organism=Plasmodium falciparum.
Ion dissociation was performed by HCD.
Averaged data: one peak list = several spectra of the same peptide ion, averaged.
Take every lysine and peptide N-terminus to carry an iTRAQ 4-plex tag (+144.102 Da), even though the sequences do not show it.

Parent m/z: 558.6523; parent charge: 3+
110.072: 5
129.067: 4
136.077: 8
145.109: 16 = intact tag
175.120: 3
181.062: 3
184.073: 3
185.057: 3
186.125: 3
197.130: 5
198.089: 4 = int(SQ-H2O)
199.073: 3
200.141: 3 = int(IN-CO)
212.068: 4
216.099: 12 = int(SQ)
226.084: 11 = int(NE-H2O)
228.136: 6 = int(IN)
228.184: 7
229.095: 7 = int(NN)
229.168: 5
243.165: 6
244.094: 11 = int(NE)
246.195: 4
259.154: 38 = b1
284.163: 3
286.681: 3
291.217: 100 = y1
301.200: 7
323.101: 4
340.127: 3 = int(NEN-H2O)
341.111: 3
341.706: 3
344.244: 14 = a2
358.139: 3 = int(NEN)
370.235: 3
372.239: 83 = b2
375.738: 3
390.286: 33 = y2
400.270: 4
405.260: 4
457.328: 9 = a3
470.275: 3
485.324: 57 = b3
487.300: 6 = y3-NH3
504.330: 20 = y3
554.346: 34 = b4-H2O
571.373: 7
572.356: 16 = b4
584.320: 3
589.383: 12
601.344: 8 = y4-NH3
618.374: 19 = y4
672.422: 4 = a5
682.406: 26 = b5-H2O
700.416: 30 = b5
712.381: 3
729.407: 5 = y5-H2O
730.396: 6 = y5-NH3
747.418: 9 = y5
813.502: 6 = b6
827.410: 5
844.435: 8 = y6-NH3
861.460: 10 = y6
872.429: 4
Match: NIISQINENNVK
Probability: 99%
Modifications: only the fixed ones | Theoretical neutral mass: 1672.9352 Da | Share of listed intensity explained: 82% | Bond coverage: 11 of 11